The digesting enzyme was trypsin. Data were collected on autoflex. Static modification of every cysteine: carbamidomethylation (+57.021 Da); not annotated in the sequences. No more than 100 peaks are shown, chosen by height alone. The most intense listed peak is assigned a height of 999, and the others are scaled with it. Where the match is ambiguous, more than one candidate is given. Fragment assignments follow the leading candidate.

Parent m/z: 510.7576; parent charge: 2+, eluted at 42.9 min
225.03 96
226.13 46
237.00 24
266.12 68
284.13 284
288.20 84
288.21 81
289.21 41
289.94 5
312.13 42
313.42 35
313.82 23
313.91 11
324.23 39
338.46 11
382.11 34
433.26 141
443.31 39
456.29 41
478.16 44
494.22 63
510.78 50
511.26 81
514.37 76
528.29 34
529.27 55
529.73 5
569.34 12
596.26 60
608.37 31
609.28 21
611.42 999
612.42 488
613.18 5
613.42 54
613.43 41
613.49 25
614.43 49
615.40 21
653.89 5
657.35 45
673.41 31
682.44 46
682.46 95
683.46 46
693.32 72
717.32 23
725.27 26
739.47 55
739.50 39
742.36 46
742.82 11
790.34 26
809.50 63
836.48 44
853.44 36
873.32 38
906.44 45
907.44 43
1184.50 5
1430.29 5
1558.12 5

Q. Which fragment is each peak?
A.
ion	m/z
y2 +LR	288.21
y4 +IL	514.37
y5 +P	611.42
y6 +A	682.46
y7 +G	739.47
y9-H3PO4 2+	433.26
b5-H3PO4	312.13
int GS[Phospho]	225.03
int PIL	324.23
y5 13C	612.42
y6 13C	683.46

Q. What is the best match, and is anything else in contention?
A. GGS[Phospho]GAPILLR 0.99

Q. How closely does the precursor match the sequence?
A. m/z calculated: 510.7655. Resulting error: -15.5 ppm.

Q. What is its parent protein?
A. Persulfide dioxygenase ETHE1, mitochondrial (ETHE1, O95571), residues 17 to 26.

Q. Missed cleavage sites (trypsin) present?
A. Missed cleavages: none.